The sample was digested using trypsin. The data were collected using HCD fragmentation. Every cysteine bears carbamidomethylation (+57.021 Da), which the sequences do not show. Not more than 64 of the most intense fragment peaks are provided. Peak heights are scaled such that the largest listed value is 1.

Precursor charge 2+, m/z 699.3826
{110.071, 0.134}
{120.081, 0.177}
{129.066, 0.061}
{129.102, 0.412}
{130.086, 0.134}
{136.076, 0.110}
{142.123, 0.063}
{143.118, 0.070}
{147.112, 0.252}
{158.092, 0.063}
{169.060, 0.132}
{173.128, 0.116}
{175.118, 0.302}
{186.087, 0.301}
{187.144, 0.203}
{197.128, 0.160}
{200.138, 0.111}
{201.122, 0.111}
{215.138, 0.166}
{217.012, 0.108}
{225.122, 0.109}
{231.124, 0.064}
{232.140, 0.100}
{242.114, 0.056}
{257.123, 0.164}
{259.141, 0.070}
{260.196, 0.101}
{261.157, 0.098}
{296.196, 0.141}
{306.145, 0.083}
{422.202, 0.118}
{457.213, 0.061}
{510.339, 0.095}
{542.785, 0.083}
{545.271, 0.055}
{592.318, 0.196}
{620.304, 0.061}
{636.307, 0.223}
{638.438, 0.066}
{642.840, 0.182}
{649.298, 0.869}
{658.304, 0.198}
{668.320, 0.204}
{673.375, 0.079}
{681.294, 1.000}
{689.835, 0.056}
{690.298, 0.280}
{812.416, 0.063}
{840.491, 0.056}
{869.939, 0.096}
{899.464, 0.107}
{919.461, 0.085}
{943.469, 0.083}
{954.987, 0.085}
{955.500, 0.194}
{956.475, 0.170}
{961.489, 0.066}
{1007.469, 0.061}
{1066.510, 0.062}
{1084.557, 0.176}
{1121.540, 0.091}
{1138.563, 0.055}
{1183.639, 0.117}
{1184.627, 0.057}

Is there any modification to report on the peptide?
No, none.

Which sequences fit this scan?
ITVEDSDKHLLK
Estimated confidence: confident

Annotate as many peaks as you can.
mz,ion
110.071,imm H
129.102,y1-H2O
130.086,y1-NH3
147.112,y1
187.144,a2
197.128,b2-H2O
215.138,b2
260.196,y2
296.196,b3-H2O
510.339,y4
542.785,y9 2+
592.318,y10 2+
638.438,y5
642.840,y11 2+
840.491,y7
1007.469,b9-H2O
1084.557,y9
1121.540,b10-NH3
1138.563,b10
1183.639,y10

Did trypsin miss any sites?
Missed after K8; count 1.